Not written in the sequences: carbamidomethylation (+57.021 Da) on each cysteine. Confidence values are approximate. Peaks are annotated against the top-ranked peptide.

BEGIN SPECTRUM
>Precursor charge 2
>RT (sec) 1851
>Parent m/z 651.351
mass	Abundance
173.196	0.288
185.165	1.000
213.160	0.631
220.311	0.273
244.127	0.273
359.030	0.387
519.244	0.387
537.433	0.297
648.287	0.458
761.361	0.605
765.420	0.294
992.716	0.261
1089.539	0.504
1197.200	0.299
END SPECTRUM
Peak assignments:
| m/z | ion |
|---|---|
| 185.165 | a2 |
| 213.160 | b2 |
| 244.127 | y2-NH3 |
| 519.244 | y4 |
| 648.287 | y5 |
| 761.361 | y6 |
| 1089.539 | y9 |
Assignment: VLTNLLEEENK
Certainty: highly likely
Mods: none | Chemical formula: C56H96N14O21 | Monoisotopic mass: 1300.6874 Da | Matched intensity: 65% | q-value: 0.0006 | Neutral mass: 1300.687 Da

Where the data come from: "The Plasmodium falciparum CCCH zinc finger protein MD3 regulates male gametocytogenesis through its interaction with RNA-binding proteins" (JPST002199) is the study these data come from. Sample details: organism: Plasmodium falciparum. The digestion used trypsin. Tandem mass spectra were obtained by HCD.